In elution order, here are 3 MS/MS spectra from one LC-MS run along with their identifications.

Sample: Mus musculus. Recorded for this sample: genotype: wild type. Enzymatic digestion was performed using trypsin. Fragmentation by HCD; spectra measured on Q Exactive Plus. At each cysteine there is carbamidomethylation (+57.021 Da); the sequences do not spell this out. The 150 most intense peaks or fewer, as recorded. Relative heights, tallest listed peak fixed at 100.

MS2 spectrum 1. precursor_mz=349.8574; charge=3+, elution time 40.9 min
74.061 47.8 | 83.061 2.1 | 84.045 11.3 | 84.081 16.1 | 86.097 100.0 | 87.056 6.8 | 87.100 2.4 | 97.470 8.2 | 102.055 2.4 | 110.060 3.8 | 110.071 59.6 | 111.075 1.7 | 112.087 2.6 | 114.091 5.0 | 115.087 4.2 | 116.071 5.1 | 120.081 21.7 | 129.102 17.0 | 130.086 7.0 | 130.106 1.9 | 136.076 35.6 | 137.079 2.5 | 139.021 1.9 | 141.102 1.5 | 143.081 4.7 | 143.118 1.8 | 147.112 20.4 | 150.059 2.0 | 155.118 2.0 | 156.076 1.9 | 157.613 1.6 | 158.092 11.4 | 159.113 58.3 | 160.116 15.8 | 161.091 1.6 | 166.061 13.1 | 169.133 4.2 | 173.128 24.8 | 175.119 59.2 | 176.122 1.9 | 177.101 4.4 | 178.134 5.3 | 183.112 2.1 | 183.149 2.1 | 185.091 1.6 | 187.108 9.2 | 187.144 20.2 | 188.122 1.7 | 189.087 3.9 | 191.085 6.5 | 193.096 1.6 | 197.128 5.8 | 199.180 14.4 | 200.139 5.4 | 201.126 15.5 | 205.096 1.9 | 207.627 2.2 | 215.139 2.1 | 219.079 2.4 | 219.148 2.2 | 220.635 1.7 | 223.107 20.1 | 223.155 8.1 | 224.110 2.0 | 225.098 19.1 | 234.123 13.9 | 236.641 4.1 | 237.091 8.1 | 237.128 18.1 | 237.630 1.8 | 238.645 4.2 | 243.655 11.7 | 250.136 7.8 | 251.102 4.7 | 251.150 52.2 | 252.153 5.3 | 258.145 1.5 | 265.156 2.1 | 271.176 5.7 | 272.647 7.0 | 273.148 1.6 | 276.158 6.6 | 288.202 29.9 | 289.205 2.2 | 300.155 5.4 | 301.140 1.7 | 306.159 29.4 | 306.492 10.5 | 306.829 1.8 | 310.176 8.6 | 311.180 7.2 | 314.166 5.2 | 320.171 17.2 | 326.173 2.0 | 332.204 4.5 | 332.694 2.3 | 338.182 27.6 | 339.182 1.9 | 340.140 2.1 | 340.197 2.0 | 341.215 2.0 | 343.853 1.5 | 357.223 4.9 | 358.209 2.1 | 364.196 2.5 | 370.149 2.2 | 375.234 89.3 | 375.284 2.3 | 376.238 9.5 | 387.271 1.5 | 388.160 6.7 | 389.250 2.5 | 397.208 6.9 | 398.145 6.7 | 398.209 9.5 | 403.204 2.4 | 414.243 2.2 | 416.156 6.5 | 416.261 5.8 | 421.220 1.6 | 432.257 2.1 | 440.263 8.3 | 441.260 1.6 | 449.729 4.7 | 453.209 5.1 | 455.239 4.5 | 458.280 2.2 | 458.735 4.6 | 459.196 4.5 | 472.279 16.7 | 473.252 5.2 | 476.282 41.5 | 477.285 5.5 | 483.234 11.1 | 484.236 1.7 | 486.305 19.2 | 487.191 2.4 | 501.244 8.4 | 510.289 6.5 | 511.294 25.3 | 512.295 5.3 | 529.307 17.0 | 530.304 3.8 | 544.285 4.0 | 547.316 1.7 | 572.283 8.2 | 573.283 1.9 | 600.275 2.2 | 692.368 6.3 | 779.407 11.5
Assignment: LHSYATSIR - 99%
Fragment assignments: 74.06 [T immonium], 86.10 [L/I immonium], 87.10 [L/I immonium iso1], 110.07 [H immonium], 111.08 [H immonium iso1], 112.09 [R-NH3 immonium], 136.08 [Y immonium], 137.08 [Y immonium iso1], 158.09 [y1-NH3], 161.09 [internal TS-CO], 175.12 [y1], 176.12 [y1 iso1], 188.12 [y3++], 189.09 [internal TS], 223.11 [internal SY-CO], 223.16 [a2], 224.11 [internal SY-CO iso1], 225.10 [internal HS], 238.65 [y4++], 251.10 [internal SY], 251.15 [b2], 252.15 [b2 iso1], 265.16 [y5-H2O++], 271.18 [y2-NH3], 288.20 [y2], 289.21 [y2 iso1], 320.17 [b3-H2O], 338.18 [b3], 339.18 [b3 iso1], 343.85 [precursor-H2O+++], 357.22 [y3-H2O], 358.21 [y3-NH3], 370.15 [internal HSY-H2O], 375.23 [y3], 376.24 [y3 iso1], 388.16 [internal HSY], 458.74 [y8-H2O++], 459.20 [internal HSYA], 473.25 [a4], 476.28 [y4], 477.29 [y4 iso1], 483.23 [b4-H2O], 484.24 [b4-H2O iso1], 501.24 [b4], 529.31 [y5-H2O], 544.29 [a5], 547.32 [y5], 572.28 [b5], 573.28 [b5 iso1], 692.37 [y6-H2O], 779.41 [y7-H2O]

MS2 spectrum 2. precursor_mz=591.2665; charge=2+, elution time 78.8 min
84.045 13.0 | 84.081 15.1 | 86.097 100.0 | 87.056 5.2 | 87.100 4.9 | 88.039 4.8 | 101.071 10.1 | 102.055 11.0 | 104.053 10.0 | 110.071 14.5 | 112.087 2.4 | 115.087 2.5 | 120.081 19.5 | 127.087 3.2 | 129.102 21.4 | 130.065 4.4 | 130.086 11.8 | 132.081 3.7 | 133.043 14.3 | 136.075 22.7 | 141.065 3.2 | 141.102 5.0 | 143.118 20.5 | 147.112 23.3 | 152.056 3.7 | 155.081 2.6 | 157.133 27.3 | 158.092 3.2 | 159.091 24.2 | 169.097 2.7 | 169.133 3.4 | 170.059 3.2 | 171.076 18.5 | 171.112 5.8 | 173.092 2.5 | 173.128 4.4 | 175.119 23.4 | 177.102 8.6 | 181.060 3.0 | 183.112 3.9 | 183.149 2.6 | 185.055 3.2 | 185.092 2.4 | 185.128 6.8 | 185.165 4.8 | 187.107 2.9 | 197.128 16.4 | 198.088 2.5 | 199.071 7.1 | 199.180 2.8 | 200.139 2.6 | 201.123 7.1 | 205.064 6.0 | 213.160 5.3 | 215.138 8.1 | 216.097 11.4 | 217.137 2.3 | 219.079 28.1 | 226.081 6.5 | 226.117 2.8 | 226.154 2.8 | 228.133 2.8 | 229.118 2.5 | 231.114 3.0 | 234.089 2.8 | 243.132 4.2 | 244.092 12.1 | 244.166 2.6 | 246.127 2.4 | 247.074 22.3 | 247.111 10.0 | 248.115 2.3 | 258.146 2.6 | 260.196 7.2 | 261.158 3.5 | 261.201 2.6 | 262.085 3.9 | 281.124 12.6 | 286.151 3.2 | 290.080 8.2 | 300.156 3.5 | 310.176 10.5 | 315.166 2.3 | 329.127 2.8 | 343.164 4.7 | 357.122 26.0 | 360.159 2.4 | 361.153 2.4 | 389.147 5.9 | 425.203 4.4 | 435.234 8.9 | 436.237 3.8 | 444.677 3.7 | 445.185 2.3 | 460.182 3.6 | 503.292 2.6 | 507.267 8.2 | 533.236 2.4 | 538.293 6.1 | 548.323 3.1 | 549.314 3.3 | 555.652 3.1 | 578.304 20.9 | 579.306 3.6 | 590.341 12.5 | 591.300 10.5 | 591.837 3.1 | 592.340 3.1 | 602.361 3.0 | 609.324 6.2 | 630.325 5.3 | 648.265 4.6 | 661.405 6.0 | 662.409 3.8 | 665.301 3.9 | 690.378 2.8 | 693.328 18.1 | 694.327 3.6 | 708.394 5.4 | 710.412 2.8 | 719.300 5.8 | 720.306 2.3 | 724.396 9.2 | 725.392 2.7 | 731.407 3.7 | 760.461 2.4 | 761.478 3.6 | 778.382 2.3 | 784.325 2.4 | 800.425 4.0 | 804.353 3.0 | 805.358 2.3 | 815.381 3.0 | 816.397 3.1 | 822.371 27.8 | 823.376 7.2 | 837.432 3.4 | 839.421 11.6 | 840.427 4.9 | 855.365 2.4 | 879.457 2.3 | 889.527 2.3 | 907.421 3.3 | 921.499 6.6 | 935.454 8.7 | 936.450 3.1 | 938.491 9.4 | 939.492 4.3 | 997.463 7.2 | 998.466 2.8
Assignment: DMIEDAGFQR - 99%
Fragment assignments: 84.05 [E-H2O immonium], 86.10 [L/I immonium], 87.10 [L/I immonium iso1], 88.04 [a1], 101.07 [Q immonium], 102.06 [E immonium], 104.05 [M immonium], 112.09 [R-NH3 immonium], 120.08 [F immonium], 158.09 [y1-NH3], 175.12 [y1], 219.08 [a2], 244.09 [internal DAG], 247.07 [b2], 286.15 [y2-NH3], 360.16 [b3], 507.27 [y4], 578.30 [y5], 579.31 [y5 iso1], 693.33 [y6], 694.33 [y6 iso1], 822.37 [y7], 823.38 [y7 iso1], 935.45 [y8], 936.45 [y8 iso1]

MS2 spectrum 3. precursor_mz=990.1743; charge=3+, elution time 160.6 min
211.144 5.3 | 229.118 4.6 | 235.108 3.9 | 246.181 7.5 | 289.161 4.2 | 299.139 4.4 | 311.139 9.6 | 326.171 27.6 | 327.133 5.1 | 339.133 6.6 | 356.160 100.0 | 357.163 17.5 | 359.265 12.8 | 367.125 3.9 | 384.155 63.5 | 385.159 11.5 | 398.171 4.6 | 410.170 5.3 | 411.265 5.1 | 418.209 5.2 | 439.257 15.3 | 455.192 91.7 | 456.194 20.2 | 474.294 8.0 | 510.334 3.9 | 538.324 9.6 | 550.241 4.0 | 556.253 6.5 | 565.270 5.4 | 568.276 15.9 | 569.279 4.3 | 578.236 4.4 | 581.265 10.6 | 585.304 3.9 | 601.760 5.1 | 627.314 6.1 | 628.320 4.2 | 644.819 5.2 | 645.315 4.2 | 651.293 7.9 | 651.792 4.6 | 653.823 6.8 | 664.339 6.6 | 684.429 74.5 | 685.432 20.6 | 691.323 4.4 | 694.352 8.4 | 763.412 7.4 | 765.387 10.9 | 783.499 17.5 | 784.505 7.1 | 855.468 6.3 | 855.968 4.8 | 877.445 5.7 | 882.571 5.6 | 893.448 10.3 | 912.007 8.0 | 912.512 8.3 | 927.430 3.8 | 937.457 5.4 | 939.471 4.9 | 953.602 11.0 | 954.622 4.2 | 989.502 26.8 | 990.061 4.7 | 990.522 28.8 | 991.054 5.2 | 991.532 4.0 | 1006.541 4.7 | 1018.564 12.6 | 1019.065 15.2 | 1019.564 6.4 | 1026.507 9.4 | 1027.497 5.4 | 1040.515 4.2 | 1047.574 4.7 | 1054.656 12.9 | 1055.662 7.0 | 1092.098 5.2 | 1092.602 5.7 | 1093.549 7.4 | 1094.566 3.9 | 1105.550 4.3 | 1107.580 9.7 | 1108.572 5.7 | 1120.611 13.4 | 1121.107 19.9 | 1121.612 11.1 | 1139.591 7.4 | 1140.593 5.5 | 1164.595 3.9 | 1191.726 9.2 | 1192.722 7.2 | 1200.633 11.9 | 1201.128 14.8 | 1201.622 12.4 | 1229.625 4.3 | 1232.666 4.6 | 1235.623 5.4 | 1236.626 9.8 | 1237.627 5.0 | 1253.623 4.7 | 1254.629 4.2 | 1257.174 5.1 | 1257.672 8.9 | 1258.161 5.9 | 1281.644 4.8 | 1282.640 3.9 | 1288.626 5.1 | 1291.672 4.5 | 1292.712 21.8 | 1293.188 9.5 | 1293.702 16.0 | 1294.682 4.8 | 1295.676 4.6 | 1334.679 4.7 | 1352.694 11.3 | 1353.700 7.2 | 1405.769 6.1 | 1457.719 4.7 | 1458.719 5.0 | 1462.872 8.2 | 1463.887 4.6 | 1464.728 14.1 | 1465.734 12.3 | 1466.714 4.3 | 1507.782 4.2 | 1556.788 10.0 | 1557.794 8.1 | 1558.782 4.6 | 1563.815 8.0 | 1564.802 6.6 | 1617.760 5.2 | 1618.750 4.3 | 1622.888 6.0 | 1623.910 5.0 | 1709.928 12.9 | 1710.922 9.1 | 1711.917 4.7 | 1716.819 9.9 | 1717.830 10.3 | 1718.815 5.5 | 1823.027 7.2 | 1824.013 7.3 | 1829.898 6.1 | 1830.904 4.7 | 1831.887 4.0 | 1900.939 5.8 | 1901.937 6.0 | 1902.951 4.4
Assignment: DIQHAVVNLDNSVVDLETLQALYENR - 99%
Fragment assignments: 229.12 [b2], 289.16 [y2], 418.21 [y3], 565.27 [b5], 581.27 [y4], 644.82 [b12-H2O++], 645.32 [b12-H2O++ iso1], 653.82 [b12++], 664.34 [b6], 694.35 [y5], 763.41 [b7], 765.39 [y6], 877.45 [b8], 893.45 [y7], 1006.54 [y8], 1093.55 [b20-H2O++], 1105.55 [b10], 1107.58 [y9], 1229.63 [y22-NH3++], 1236.63 [y10], 1237.63 [y10 iso1], 1288.63 [b12-H2O], 1464.73 [y12], 1465.73 [y12 iso1], 1563.82 [y13]